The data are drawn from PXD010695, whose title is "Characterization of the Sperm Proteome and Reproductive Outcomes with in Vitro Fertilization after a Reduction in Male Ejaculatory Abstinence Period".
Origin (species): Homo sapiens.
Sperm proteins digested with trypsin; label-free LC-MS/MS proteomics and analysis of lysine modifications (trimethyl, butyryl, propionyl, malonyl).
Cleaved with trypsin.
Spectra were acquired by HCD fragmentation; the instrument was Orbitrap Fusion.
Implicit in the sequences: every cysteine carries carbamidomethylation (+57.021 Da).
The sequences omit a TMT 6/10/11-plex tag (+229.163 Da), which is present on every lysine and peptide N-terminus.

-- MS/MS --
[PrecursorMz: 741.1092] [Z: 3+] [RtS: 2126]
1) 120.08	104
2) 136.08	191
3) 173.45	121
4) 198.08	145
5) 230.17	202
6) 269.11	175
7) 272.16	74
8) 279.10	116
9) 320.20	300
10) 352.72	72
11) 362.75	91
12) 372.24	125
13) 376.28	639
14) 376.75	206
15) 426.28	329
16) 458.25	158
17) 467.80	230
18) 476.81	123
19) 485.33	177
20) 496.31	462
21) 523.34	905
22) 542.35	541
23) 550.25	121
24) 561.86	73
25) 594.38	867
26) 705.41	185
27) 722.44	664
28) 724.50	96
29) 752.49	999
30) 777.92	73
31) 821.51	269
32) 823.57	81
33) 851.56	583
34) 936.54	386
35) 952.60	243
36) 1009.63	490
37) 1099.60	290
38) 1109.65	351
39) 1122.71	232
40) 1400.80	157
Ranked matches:
- AALGPLVTGLYDVQAFK: probable, 90%
Modified residues: only the fixed ones
Elemental formula: C99[13C]8H171N21[15N]2O27
Calculated mass: 2220.2924 Da
Error: +6.0 ppm
Matched intensity: 72%
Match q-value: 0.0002
Order taken from the database: A1-A2, P5-L6
Assigned peaks: Imm-F at 120.08, Imm-Y at 136.08, tag ion at 230.17, int. TGL at 272.16, int. YD at 279.10, b2 at 372.24, y1 at 376.28, b3 at 485.33, y2 at 523.34, b4 at 542.35, y3 at 594.38, y4-NH3 at 705.41, y4 at 722.44, b6 at 752.49, y5 at 821.51, b7 at 851.56, y6 at 936.54, b8 at 952.60, b9 at 1009.63, y7 at 1099.60, b10 at 1122.71, b12 at 1400.80